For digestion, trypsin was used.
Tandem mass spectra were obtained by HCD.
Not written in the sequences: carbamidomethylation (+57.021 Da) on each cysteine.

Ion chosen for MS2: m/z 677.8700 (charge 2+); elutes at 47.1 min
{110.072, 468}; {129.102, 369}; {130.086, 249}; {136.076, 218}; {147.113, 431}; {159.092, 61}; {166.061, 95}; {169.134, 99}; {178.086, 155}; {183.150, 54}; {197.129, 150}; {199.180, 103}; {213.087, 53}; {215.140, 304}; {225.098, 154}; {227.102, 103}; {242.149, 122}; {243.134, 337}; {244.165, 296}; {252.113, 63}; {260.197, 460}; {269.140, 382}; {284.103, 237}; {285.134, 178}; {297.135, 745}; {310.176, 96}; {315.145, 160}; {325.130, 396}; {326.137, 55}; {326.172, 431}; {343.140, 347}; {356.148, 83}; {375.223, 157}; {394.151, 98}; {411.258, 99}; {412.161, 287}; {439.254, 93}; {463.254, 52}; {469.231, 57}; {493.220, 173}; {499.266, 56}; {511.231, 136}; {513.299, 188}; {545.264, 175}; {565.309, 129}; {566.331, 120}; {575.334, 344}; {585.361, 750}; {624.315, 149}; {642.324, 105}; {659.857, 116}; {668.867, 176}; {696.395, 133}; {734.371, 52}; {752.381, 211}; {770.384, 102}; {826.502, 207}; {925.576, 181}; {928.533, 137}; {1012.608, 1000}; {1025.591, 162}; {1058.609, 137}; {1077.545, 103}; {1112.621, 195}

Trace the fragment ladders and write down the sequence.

Precursor m/z = 677.8700, charge = 2+, neutral mass = 1353.725 Da.

Beginning at water plus a proton (19.018), read the y ions from the C-terminus:
y1 147.113: +128.095 = K
y2 260.197: +113.084 = L/I
y3 375.223: +115.026 = D
y5 585.361: +210.138 = a gap that may be L/I + P (this step gives no order)
y7 826.502: +241.141 = a gap that may be L/I + Q (this step gives no order)
y8 925.576: +99.074 = V
y9 1012.608: +87.032 = S
From: last y ion; to: whole peptide (MH+); difference: 342.12 = an unread stretch

b series, N-terminal end first, starting from the mass of a proton (1.007):
b(n) 343.140: +342.133 = an unread stretch
b(n) 642.324: +299.184 = an unread stretch
b(n) 770.384: +128.060 = Q

b 642.324 plus y 826.502 differs from the neutral mass plus two protons by 113.09 = L/I

These singly charged ions give only part of the sequence: [342.133]SVLQ[210.138]DLK. Any L could be I.

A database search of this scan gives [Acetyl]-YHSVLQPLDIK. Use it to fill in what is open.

[Acetyl]-YH weighs 342.133, for the gap of 342.133.
PL weighs 210.137, for the gap of 210.138.
Whole peptide: calculated 1353.729 Da, measured 1353.725.

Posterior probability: 0.99
Peaks accounted for: 1012.608 is y9 | 585.361 is y5 | 110.072 is imm. H | 260.197 is y2 | 326.172 is PLD internal | 147.113 is y1 | 325.130 is b2-H2O | 129.102 is y1-H2O | 343.140 is b2 | 575.334 is y10++ | 412.161 is b3-H2O | 130.086 is y1-NH3 | 136.076 is imm. Y | 752.381 is b6-H2O | 826.502 is y7 | 925.576 is y8 | 668.867 is precursor-H2O++ | 315.145 is a2 | 375.223 is y3 | 178.086 is a1 | 225.098 is HS internal | 624.315 is b5-H2O | 511.231 is b4-H2O | 696.395 is y6-NH3 | 242.149 is LQ internal | 566.331 is y10-H2O++ | 642.324 is b5 | 1077.545 is b9-H2O | 770.384 is b6 | 439.254 is PLDI internal